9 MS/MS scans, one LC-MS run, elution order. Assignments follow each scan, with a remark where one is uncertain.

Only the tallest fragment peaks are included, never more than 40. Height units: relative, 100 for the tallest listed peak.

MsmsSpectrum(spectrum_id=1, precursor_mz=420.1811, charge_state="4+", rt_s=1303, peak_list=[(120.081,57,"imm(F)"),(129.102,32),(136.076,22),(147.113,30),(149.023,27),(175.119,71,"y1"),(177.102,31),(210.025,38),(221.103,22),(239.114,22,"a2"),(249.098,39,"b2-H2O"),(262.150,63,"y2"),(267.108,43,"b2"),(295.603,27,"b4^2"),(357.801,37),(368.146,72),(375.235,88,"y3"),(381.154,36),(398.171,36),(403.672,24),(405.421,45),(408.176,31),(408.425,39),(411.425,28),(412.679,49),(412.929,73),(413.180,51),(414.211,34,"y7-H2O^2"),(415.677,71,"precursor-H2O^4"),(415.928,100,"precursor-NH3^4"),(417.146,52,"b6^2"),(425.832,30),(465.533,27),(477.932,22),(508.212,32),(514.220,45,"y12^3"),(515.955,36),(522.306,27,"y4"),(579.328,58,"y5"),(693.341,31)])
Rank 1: HEERQDEHGFISR and a calcium ion in place of two protons (+37.947 Da), position not fixed by the fragments, 0.90
Organism: Mus musculus
Measured neutral mass: 1676.695 Da

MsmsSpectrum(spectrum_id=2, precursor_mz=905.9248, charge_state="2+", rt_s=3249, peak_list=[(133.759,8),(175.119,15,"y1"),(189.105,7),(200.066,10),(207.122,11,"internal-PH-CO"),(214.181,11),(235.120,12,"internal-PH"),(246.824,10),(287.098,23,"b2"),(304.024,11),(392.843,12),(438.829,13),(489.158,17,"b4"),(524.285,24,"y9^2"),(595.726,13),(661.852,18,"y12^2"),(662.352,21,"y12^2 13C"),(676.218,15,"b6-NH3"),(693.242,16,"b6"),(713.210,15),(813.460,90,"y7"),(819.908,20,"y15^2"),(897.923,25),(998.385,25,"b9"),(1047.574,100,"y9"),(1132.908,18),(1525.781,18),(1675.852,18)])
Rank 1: (+57.02)-DNSDFGAPHPQVQSVR, 0.35
Measured neutral mass: 1809.835 Da

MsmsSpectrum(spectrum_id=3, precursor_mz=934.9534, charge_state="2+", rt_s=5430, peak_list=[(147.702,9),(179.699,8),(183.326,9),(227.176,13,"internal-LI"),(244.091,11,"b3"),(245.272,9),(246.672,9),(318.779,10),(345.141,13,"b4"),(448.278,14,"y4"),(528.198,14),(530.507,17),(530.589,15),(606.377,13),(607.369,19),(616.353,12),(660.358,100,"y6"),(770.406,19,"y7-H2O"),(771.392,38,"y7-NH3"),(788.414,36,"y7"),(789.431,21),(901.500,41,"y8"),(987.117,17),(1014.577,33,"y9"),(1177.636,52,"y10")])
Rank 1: GGETSEMYLIQPDTSIK, 0.99
Error: +2.6 ppm
Matched intensity: 67%
Organism: Mus musculus
Measured neutral mass: 1867.892 Da
Stretches of unproven order: G1-E3, S5-M7, P12-D13, T14-K17

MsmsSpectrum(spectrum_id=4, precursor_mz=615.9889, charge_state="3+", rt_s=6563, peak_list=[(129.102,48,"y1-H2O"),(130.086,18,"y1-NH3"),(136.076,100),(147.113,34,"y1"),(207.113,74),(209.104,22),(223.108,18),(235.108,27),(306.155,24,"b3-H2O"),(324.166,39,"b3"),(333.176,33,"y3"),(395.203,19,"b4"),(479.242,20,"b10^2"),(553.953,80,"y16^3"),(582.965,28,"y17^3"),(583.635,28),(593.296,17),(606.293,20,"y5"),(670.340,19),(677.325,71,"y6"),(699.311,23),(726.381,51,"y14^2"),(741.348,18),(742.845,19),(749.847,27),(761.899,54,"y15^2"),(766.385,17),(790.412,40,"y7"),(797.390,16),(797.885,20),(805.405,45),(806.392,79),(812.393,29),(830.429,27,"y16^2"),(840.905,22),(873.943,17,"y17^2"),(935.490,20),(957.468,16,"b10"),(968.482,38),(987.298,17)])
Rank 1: VSHALAEGLGVIAC(+57.02)IGEK, carrying a sodium ion in place of a proton (+21.982 Da) at an undetermined site, 0.90
Organism: Mus musculus
Measured neutral mass: 1844.945 Da

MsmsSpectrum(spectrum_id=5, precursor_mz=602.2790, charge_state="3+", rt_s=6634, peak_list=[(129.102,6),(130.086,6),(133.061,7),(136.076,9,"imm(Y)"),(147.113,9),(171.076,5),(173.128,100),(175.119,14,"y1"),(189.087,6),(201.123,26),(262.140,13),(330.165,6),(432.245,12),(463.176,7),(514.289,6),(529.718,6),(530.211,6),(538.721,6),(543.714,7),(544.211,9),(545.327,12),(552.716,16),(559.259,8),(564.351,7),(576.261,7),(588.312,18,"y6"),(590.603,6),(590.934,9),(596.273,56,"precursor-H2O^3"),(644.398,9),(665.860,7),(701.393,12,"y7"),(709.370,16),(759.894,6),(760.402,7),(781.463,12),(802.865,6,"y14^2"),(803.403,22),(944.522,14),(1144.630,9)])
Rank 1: EAFQNAYLELGGLGER + a potassium ion in place of a proton (+37.956 Da) (site open), 0.40
Measured neutral mass: 1803.815 Da

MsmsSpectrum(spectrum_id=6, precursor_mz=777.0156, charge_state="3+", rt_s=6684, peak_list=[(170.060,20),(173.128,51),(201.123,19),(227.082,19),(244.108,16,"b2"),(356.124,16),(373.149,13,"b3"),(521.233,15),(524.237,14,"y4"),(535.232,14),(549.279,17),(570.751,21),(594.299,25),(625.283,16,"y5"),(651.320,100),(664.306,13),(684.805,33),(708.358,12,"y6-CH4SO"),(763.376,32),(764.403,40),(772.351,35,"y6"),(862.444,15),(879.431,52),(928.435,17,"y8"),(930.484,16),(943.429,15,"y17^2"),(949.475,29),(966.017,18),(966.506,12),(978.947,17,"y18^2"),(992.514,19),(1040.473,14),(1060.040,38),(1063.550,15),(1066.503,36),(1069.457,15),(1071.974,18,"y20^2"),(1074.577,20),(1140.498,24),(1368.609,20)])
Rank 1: WGEAGAEYVVESTGVFTTM(+15.99)EK, carrying a sodium ion in place of a proton (+21.982 Da) at an undetermined site, 0.40
Measured neutral mass: 2328.025 Da

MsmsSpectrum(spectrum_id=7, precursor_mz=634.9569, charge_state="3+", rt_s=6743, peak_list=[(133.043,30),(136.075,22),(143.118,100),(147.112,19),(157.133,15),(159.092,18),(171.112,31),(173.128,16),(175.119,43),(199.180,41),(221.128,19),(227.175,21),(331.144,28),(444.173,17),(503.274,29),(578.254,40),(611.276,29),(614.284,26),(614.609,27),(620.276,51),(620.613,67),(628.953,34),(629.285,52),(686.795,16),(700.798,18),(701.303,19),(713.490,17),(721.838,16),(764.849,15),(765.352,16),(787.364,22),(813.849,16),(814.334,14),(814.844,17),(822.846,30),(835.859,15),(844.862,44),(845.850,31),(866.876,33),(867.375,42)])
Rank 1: no reliable match
Measured neutral mass: 1901.849 Da

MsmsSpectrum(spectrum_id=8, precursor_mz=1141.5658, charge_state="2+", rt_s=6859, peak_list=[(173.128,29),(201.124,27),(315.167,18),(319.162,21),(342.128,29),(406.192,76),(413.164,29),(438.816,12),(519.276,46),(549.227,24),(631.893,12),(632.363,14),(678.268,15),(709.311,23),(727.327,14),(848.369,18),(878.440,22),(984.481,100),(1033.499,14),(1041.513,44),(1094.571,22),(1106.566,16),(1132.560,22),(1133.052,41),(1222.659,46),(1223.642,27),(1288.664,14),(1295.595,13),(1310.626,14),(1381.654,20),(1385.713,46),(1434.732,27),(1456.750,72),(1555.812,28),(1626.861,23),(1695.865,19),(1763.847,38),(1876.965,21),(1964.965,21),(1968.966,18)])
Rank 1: not identified
Measured neutral mass: 2281.117 Da

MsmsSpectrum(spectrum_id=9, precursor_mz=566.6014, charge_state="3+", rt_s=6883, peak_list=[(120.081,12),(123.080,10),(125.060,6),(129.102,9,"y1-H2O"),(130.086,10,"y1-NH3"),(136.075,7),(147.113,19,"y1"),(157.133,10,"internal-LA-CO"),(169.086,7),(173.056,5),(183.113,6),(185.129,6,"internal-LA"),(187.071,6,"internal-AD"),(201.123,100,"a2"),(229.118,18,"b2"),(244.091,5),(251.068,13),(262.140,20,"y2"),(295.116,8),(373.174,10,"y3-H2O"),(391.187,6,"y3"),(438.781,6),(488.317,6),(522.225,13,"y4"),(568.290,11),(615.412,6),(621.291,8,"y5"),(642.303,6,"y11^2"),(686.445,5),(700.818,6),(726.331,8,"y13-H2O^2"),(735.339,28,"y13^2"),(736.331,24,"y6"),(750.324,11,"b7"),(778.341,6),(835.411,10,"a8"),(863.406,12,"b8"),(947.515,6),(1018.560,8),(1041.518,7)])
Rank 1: DLADELALVDVMEDK and a sodium ion in place of a proton (+21.982 Da), position not fixed by the fragments, 0.90
Organism: Mus musculus
Measured neutral mass: 1696.782 Da

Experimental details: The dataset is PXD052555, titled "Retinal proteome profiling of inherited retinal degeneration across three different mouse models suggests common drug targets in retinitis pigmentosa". The sample originates from Mus musculus. Retinal proteomes of inherited retinal degeneration mouse models were compared with age- and sex-matched wild-type mice to find shared disease pathways and possible drug targets in retinitis pigmentosa. This set holds the rd10 cohort reared in darkness to postnatal day 28, then moved to cyclic light and sampled at postnatal day 38, with 6 rd10 and 6 wild-type retinas analysed by data-dependent acquisition. Sample conditions: material: retina; genotype: Pde6b rd10 homozygous; health: retinitis pigmentosa model; time: postnatal day 38; setting: dark rearing to postnatal day 28, then cyclic light rearing for 9 days; sex: female. The protease here was trypsin. For these measurements the instrument was Q Exactive and fragmentation was done by HCD.